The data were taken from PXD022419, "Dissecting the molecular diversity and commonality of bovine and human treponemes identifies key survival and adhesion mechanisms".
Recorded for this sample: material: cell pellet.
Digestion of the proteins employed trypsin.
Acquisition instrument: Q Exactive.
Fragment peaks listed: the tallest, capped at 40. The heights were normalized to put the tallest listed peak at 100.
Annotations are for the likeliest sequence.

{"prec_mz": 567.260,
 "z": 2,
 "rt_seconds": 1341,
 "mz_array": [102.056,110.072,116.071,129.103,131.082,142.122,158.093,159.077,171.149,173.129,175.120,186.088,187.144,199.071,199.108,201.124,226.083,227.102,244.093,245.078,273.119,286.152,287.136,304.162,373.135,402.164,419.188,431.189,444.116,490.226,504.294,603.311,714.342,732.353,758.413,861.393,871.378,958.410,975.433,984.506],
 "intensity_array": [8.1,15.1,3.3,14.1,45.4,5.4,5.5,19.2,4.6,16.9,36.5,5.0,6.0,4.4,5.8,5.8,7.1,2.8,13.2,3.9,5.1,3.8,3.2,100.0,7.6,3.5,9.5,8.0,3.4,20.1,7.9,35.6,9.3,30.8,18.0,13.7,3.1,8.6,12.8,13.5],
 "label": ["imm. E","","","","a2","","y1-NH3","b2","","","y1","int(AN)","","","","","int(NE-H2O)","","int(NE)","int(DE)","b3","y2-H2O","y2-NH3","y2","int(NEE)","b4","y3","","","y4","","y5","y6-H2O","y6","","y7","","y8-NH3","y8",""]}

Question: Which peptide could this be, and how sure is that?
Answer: SANEELADER
ID confidence: confident, 99%

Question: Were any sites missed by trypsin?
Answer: None.

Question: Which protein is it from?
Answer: Cyclic nucleotide-binding domain-containing protein (HMPREF9195_01878, A0AA87TG03, Treponema medium), residues 147 to 156.

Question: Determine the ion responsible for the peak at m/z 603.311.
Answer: The signal at m/z 603.311 corresponds to y5, namely the last 5 residues (LADER), charge 1+.